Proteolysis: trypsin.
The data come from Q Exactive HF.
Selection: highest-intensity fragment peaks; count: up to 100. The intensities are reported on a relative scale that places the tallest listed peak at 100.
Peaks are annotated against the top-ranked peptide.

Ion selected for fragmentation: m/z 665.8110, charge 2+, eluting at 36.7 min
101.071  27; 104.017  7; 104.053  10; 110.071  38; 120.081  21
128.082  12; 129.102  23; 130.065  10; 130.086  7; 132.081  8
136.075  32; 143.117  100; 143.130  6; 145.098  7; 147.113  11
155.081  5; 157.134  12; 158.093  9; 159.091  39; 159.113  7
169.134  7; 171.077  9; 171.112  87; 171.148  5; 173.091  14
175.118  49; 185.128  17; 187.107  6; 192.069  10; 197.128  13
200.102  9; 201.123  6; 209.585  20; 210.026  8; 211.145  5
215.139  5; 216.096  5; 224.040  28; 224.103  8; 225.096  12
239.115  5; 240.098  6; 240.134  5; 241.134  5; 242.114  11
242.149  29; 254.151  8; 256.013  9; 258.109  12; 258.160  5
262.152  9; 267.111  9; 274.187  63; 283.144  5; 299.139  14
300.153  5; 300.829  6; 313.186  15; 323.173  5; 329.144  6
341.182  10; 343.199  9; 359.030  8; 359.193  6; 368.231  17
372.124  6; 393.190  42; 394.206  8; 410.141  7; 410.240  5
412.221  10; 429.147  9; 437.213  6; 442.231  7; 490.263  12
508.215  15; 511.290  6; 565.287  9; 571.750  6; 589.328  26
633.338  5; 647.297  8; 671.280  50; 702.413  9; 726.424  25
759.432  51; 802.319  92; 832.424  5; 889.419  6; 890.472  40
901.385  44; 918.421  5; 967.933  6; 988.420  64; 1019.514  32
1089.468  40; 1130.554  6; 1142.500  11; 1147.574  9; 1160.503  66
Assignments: 175.118 -> y1 +R | 262.152 -> y2 +S | 393.190 -> y3 +M | 508.215 -> y4 +D | 671.280 -> y5 +Y | 802.319 -> y6 +M | 901.385 -> y7 +V | 988.420 -> y8 +S | 1089.468 -> y9 +T | 1160.503 -> y10 +A | 171.112 -> b2 +AV | 242.149 -> b3 +A | 343.199 -> b4 +T | 158.093 -> y1-NH3 | 1142.500 -> y10-H2O | 571.750 -> y10-H2O++ | 412.221 -> b5-H2O | 511.290 -> b6-H2O | 143.117 -> a2 | 145.098 -> int. AT-CO | 155.081 -> int. AT-H2O | 159.113 -> int. SV-CO | 173.091 -> int. AT | 187.107 -> int. SV | 359.193 -> int. VATS | 104.053 -> Imm-M | 136.075 -> Imm-Y
Sequence: AVATSVMYDMSR (very high, 99%)
Modified residues: none | Chemical formula: C55H91N15O19S2 | Monoisotopic mass: 1329.6057 Da | Mass error: +1.3 ppm | Intensity explained: 47% | Bonds covered: 10 of 11 | Order taken from the database: A1-V2
Probably mixed in: LAQEMGIVTDVR, charge 2, m/z 666.35; its peaks: 185.128 -> b2 | 274.187 -> y2 | 313.186 -> b3 | 442.231 -> b4 | 490.263 -> y4 | 589.328 -> y5 | 702.413 -> y6 | 759.432 -> y7 | 890.472 -> y8 | 1019.514 -> y9 | 1147.574 -> y10